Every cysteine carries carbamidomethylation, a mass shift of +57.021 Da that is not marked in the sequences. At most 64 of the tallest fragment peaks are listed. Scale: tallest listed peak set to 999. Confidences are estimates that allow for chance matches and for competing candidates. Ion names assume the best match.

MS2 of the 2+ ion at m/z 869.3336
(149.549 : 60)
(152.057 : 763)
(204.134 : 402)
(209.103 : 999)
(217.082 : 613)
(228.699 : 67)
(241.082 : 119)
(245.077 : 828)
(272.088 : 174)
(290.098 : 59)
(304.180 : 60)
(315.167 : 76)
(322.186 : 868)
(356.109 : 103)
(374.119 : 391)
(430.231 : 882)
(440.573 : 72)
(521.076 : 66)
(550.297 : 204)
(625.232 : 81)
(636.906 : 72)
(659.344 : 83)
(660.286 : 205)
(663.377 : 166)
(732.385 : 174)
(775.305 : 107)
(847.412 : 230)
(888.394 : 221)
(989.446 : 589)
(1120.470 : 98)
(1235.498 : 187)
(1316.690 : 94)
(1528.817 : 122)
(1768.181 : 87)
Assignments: y2 = 204.134 | a2 = 217.082 | b2 = 245.077 | y3-H2O = 315.167 | b3-H2O = 356.109 | b3 = 374.119 | y4 = 430.231 | y6 = 660.286 | y7 = 775.305 | y8 = 888.394 | y9 = 989.446 | y10 = 1120.470 | y11 = 1235.498
Putative peptide: DEEEDMTLDDDPEGK
Reliability: 99%
Modified residues: none
Molecular formula: C68H104N16O35S
Calculated mass: 1736.6571 Da
Matched intensity: 50%
Bonds covered: 10 of 14
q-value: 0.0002
From protein: Pre-mRNA-splicing factor SYF2 (CELE_K07A12.5, A0A0K3ATL3)
Protein positions: 247-261
Taxon: Caenorhabditis elegans
Neutral mass: 1736.653 Da
Stretches of unproven order: D1-E2, P12-E13, G14-K15

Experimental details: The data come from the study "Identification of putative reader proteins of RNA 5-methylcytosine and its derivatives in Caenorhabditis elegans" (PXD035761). The specimen is from Caenorhabditis elegans. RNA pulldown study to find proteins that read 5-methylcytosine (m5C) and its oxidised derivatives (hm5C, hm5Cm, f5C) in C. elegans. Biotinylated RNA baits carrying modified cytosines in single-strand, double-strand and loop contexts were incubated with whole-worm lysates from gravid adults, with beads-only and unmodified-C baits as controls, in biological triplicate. Experimental condition: material: whole worm lysate, RNA bait pulldown; time: gravid adult; medium: NGM plates with E. coli HB101. Digestion of the proteins employed trypsin. Spectra were acquired on Q Exactive. Fragment m/z values are singly charged equivalents where a charge could be assigned, and as recorded otherwise.